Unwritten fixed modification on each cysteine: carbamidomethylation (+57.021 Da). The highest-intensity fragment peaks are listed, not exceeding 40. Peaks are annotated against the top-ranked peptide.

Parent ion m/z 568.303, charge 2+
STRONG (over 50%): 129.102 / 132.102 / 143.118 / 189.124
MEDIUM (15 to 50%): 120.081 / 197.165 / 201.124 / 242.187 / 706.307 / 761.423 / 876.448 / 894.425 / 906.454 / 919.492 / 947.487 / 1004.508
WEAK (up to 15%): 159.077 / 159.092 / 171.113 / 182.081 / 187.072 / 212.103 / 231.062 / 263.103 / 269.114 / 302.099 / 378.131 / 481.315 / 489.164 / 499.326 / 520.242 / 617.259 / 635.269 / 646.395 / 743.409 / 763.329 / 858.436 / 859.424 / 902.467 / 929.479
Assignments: y1 +L (132.102), y2 +G (189.124), y8 (894.425), b2 +KI (242.187), b4 +KE (499.326), b5 +F (646.395), b6 +D (761.423), b7 +D (876.448), b8 +A (947.487), b9 +G (1004.508), y2-H2O (171.113), b4-H2O (481.315), b6-H2O (743.409), b7-H2O (858.436), b7-NH3 (859.424), b8-H2O (929.479), a8 (919.492), int. DA-CO (159.077), int. DA (187.072), int. DD (231.062), int. FD (263.103), int. DDA (302.099), int. FDD (378.131), int. KEFD (520.242), immonium F (120.081)
Candidate sequences:
  KIKEFDDAGL (prob. 0.99)
Formula: C51H82N12O17 | Backbone bonds with an ion: 7 of 9 | Protein: Nucleolar protein 56 (nol-56, Q21276) | Position in protein: 20-29 | Taxon: Caenorhabditis elegans | Neutral mass: 1134.591 Da | Cleavage: one end was not made by the enzyme | Order not fixed by the main ion series: K1-I2, K3-E4

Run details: The sample material stems from Caenorhabditis elegans. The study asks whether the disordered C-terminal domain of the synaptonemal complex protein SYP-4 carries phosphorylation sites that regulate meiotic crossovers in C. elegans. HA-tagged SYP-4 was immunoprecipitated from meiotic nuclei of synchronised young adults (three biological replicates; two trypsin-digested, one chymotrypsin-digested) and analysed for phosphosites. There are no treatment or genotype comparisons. Recorded for this sample: strain: syp-4::ha(ie29); gfp::cosa-1(meIs8); genotype: HA-tagged SYP-4, GFP-tagged COSA-1; material: meiotic nuclei from germline; time: young adult (48 hours after L1); medium: peptone-enriched nematode growth medium with E. coli OP50; treatment: bait: anti-HA antibody (SYP-4::HA); extract: anti-HA immunoprecipitation, in-gel digestion. Peptides were generated by digestion with chymotrypsin.